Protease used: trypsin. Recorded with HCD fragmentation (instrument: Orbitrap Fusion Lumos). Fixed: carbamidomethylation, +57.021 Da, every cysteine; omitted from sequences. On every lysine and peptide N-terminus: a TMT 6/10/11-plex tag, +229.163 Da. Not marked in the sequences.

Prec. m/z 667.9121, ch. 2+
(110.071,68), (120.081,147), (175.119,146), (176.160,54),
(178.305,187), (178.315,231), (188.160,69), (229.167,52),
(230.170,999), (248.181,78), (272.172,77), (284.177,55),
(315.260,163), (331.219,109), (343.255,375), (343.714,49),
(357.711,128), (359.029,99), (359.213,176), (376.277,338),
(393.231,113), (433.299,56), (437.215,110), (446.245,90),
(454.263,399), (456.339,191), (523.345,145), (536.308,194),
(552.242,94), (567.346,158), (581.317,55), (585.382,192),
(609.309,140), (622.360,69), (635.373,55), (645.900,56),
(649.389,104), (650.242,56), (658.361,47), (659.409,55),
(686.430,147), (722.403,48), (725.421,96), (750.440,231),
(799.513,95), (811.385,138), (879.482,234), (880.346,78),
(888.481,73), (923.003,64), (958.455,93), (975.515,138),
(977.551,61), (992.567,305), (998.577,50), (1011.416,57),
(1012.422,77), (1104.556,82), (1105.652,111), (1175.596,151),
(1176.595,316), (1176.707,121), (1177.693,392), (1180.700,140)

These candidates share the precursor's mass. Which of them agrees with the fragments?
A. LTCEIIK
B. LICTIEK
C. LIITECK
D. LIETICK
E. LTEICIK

LIETICK, labeled D. Matched b and y fragment ions: 3 for A, 5 for B, 7 for C, 11 for D and 5 for E.

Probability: 90%
Competing matches: LIETLCK, 5%
Assigned peaks for the first candidate:
y1: 376.277
y2: 536.308
y3: 649.389
y4: 750.440
y5: 879.482
y6: 992.567
b1: 343.255
b2: 456.339
b3: 585.382
b4: 686.430
b5: 799.513
a1: 315.260
whole tag: 230.170